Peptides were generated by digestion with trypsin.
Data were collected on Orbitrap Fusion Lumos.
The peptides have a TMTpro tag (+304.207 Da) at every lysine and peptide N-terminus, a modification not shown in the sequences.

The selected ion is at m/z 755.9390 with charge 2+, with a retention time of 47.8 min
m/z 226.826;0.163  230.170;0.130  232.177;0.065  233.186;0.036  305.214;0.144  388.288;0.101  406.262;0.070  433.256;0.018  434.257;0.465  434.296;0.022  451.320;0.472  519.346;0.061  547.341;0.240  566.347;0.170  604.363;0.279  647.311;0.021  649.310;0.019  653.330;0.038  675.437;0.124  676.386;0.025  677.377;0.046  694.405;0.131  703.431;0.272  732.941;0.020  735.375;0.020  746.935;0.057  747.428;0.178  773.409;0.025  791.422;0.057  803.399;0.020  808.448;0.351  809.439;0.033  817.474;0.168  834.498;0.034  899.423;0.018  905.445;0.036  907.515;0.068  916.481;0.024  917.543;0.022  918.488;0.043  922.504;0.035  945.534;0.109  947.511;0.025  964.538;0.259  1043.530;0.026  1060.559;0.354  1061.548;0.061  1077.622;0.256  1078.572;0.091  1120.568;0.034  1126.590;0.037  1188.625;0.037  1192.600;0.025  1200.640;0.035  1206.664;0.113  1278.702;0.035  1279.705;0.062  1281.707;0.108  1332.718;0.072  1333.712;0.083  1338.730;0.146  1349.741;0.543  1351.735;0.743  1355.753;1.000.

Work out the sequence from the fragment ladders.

The precursor appears at m/z 755.9390 with charge 2+; its neutral mass is 1509.863 Da.

Start at 19.018 (water plus a proton) and follow the y series from the C-terminus:
y1 451.320: +432.302 = K(+304.21)
y2 566.347: +115.027 = D
y3 694.405: +128.058 = Q
y4 808.448: +114.043 = N
y5 907.515: +99.067 = V
y6 964.538: +57.023 = G
y7 1077.622: +113.084 = L/I
End of the y ladder to MH+: 433.25 = E with the terminal +304.21

In the b series, reading runs from the N-terminus and begins at a proton (1.007):
b1 434.257: +433.250 = E with the terminal +304.21
b2 547.341: +113.084 = L/I
b3 604.363: +57.022 = G
b4 703.431: +99.068 = V
b5 817.474: +114.043 = N
b6 945.534: +128.060 = Q
b7 1060.559: +115.025 = D
What remains between the final b ion and the whole peptide (MH+, less water)? 432.30 = K(+304.21)

The peptide assignment is ELGVNQDK, for which the calculated mass is 1509.865 Da. Telling L from I takes more than these masses.

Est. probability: 0.99
Identified fragments:
  451.320 y1
  566.347 y2
  694.405 y3
  808.448 y4
  907.515 y5
  964.538 y6
  1077.622 y7
  434.257 b1
  547.341 b2
  604.363 b3
  703.431 b4
  817.474 b5
  945.534 b6
  1060.559 b7
  434.296 y1-NH3
  677.377 y3-NH3
  791.422 y4-NH3
  947.511 y6-NH3
  1043.530 b7-NH3
  406.262 a1
  519.346 a2
  675.437 a4
  917.543 a6
  746.935 precursor-H2O++
  747.428 precursor-NH3++
  305.214 intact tag